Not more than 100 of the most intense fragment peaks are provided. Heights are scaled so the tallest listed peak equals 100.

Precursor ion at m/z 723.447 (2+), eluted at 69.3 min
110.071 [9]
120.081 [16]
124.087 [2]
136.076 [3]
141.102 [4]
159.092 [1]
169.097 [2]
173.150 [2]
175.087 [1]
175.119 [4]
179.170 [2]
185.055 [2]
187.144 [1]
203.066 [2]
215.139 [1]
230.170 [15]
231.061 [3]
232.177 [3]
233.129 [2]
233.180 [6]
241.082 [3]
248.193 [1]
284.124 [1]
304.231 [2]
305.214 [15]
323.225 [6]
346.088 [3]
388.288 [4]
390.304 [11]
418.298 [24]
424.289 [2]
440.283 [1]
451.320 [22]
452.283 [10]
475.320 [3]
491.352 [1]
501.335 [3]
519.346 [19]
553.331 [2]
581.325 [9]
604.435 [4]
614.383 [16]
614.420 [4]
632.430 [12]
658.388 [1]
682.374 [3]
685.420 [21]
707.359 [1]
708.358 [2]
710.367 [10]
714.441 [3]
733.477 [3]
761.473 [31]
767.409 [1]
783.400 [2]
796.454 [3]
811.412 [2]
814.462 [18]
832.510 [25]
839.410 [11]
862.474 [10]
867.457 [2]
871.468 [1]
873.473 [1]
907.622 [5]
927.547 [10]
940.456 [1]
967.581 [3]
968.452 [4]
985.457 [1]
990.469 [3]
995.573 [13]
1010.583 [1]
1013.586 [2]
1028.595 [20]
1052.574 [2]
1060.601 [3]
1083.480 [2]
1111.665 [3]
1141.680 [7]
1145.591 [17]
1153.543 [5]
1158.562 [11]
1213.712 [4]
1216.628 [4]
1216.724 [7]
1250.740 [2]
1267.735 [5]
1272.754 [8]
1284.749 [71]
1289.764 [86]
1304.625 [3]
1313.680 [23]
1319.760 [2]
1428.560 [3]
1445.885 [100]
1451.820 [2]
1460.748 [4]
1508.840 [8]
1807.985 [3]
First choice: [+304.2071]-LTIEAYK[+304.2071]
Probability correct: 0.99
Elemental formula: C55[13C]14H114N10[15N]4O18 | Calculated monoisotopic mass: 1444.8787 Da | Intensity explained: 45% | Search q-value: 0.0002 | Taxon: Rattus norvegicus | Order taken from the database: none
Explained peaks: 136.076 (imm. Y), 305.214 (whole tag), 390.304 (a1), 418.298 (b1), 451.320 (y1), 491.352 (a2), 501.335 (b2-H2O), 519.346 (b2), 604.435 (a3), 614.383 (y2), 614.420 (b3-H2O), 632.430 (b3), 685.420 (y3), 714.441 (p-H2O^2), 733.477 (a4), 761.473 (b4), 796.454 (y4-H2O), 814.462 (y4), 832.510 (b5), 927.547 (y5), 967.581 (a6), 995.573 (b6), 1010.583 (y6-H2O), 1028.595 (y6), 1445.885 (p)

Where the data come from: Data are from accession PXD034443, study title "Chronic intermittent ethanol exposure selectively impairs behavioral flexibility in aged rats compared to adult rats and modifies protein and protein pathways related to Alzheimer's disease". Taxonomy: Rattus norvegicus. Sample conditions: material: hippocampus; time: young adult (8 weeks old at start); tmt mix: ethanol gavage and water gavage rats; fraction: 11. The protein sample was treated with trypsin for digestion. The mass spectrometer was Q Exactive HF.